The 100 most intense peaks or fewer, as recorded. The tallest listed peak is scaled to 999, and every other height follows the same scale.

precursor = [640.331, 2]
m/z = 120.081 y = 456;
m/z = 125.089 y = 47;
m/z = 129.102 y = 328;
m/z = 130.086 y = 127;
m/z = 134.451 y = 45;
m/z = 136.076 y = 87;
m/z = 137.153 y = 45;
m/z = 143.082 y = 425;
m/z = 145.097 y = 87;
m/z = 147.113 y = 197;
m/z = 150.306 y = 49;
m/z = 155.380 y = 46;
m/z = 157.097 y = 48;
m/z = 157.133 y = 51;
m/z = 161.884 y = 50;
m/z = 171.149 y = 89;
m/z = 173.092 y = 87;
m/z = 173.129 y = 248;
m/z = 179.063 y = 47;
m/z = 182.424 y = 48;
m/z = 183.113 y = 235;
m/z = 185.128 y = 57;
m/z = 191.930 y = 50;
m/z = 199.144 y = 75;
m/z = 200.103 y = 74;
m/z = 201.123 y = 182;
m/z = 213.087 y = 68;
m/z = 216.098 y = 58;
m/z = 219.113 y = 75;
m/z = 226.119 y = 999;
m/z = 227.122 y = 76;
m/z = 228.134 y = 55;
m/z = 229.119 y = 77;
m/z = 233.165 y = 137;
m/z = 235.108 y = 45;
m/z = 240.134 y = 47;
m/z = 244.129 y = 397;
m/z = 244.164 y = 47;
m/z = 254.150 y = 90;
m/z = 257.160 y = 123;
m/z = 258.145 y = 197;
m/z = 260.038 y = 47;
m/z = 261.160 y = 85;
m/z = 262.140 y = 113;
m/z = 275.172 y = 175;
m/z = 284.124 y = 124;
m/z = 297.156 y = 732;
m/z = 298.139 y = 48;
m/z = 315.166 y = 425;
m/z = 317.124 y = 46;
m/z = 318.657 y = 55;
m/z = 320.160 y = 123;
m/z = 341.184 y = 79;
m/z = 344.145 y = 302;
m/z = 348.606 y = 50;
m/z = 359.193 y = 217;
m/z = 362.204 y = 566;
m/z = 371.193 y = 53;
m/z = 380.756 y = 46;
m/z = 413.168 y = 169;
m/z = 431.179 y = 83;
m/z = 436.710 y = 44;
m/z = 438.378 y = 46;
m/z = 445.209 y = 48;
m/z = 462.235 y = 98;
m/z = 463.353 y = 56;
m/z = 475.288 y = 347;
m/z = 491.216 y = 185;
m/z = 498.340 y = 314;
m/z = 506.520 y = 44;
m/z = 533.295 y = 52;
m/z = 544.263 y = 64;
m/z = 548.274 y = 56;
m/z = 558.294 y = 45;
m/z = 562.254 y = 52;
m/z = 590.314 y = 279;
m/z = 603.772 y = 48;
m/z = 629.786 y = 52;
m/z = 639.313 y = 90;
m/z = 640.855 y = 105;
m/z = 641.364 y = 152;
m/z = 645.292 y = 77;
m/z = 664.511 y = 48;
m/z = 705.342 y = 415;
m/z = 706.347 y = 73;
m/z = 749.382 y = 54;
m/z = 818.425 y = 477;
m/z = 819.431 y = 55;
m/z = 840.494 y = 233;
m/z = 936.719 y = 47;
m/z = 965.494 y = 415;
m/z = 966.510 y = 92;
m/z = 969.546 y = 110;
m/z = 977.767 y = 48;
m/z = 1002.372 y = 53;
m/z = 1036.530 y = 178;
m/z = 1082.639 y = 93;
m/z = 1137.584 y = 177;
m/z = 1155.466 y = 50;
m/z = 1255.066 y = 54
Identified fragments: 226.119 = b2-18 | 297.156 = b3-18 | 362.204 = y3 | 818.425 = y7 | 120.081 = immonium F | 143.082 = b1 | 315.166 = b3 | 705.342 = y6 | 965.494 = y8 | 244.129 = b2 | 475.288 = y4 | 129.102 = y1-18 | 344.145 = internal-LDD | 590.314 = y5 | 173.129 = internal-LS-28 | 183.113 = internal-LS-18 | 147.113 = y1 | 258.145 = y2-17 | 491.216 = internal-FLDD | 201.123 = internal-LS | 1036.530 = y9 | 1137.584 = y10 | 275.172 = y2 | 233.165 = internal-FL-28 | 130.086 = y1-17 | 257.160 = y2-18 | 320.160 = internal-TAF | 462.235 = b4 | 173.092 = internal-TA | 145.097 = internal-TA-28 | 261.160 = internal-FL | 431.179 = internal-DDLS | 229.119 = internal-LD | 227.122 = b2-18 iso1 | 219.113 = internal-AF | 706.347 = y6 iso1 | 216.098 = internal-SQ | 819.431 = y7 iso1
Match: [Carbamyl]-VTAFLDDLSQK
Assignment confidence: 0.99
Measured neutral mass: 1278.647 Da
Order not fixed by the main ion series: none

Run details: The biological source of the sample is Homo sapiens. Sample conditions: clinical group: histologically normal; time: adult; material: monocytes; extract: basic reversed-phase peptide fractionation; method: basic reversed-phase fractionation, LTQ Orbitrap Elite; fraction: 23. Proteins were proteolysed with trypsin. Fragmentation mode: HCD.